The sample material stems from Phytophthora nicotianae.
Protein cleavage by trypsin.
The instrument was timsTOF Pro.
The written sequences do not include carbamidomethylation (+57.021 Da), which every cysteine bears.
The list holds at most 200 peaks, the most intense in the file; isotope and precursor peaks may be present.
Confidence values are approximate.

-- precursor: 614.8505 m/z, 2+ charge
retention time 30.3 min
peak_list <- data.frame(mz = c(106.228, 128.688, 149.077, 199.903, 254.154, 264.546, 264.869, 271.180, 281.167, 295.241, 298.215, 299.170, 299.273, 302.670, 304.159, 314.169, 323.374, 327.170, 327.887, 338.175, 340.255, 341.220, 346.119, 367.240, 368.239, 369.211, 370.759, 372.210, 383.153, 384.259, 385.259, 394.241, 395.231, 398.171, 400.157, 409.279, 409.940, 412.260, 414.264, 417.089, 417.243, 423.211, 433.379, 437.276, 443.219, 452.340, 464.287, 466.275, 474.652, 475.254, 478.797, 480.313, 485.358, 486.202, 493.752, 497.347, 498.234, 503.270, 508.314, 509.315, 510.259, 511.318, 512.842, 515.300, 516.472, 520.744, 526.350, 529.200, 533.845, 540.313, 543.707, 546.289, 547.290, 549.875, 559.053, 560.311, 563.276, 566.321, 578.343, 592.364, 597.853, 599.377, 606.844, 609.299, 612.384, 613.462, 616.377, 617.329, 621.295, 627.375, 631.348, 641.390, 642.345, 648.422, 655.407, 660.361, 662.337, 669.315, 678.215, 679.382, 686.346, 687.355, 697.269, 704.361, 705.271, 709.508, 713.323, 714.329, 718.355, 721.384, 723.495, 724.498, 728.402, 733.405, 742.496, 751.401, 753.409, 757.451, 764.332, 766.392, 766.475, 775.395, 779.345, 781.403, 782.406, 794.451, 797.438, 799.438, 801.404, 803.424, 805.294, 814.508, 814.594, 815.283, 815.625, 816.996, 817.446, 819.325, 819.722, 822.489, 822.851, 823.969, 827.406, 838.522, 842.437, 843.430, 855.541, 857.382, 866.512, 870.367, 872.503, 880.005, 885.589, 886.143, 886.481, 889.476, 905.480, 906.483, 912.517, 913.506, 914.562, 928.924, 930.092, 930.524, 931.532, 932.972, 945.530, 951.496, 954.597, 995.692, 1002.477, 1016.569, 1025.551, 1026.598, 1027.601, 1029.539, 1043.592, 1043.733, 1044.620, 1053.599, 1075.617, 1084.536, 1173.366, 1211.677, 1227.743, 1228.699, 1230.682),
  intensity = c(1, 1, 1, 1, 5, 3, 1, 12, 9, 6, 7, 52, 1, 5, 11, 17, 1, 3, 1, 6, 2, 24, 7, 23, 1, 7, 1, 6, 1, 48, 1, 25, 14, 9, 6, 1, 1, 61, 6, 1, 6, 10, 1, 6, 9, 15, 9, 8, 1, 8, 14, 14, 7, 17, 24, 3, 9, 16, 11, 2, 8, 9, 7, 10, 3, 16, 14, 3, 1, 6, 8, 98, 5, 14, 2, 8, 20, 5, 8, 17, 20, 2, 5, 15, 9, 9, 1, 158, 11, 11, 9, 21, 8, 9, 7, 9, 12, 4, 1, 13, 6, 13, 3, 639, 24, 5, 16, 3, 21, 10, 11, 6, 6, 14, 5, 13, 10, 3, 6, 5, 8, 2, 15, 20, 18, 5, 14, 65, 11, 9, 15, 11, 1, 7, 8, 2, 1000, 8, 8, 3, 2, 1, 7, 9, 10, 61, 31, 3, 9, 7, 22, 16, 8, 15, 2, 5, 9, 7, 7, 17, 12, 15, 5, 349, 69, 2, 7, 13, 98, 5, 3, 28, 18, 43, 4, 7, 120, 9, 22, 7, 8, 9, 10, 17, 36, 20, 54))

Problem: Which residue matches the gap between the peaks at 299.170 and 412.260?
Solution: The spacing of 113.090 matches leucine or isoleucine (L/I), whose residue mass is 113.084.

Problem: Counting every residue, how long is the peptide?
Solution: 11 residues.

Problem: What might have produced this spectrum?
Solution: ANLLLSAELER [very strong]

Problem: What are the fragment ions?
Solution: 271.180 [a3]; 299.170 [b3]; 304.159 [y2]; 314.169 [internal AEL]; 341.220 [internal NLL]; 384.259 [a4]; 385.259 [a4 isotope]; 394.241 [b4-H2O]; 395.231 [b4-NH3]; 412.260 [b4]; 417.243 [y3]; 508.314 [b5-NH3]; 509.315 [b5-NH3 isotope]; 546.289 [y4]; 547.290 [y4 isotope]; 612.384 [b6]; 617.329 [y5]; 686.346 [y6-H2O]; 704.361 [y6]; 794.451 [b8-H2O]; 799.438 [y7-H2O]; 817.446 [y7]; 912.517 [y8-H2O]; 913.506 [y8-NH3]; 930.524 [y8]; 931.532 [y8 isotope]; 1026.598 [y9-NH3]; 1027.601 [y9-NH3 isotope]; 1043.592 [y9]; 1228.699 [precursor]

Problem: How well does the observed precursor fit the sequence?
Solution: Theoretical m/z = 614.8484, thus error = +3.4 ppm.